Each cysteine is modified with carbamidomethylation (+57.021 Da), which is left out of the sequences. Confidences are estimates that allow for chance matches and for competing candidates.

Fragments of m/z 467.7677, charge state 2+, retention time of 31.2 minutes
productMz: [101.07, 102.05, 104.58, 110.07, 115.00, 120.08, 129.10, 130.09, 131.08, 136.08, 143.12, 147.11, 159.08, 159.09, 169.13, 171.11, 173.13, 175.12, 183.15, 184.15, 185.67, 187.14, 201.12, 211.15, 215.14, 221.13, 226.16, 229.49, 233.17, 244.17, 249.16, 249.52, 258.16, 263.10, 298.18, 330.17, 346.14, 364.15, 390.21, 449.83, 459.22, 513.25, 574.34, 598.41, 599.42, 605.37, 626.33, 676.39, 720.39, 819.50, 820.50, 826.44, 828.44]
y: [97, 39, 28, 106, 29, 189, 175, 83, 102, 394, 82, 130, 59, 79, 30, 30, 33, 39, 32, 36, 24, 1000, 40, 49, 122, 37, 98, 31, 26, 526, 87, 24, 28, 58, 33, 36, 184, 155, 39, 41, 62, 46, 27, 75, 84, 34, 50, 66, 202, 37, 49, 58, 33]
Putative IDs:
* TLDFTIPK (confidence 0.90)
Modifications: none
Chemical formula: C44H71N9O13
Error: +4.0 ppm
Explained intensity: 60%
Backbone bonds with an ion: 4 of 7
Fragment annotation:
Imm-F	120.08
y1-H2O	129.10
y1-NH3	130.09
y1	147.11
internal-IP-CO	183.15
a2	187.14
internal-IP	211.15
b2	215.14
y2-H2O	226.16
y2	244.17
internal-DF	263.10
b3	330.17
internal-DFT-H2O	346.14
internal-DFT	364.15
b4-H2O	459.22
y5	605.37
y6	720.39

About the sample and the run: The sample: organism: Plasmodium falciparum; strain: NF54; extract: streptavidin pull-down of biotinylated proteins; method: nanoLC-MS/MS Orbitrap Exploris 480 DDA positive mode. The protease here was trypsin. Spectra were acquired by HCD fragmentation.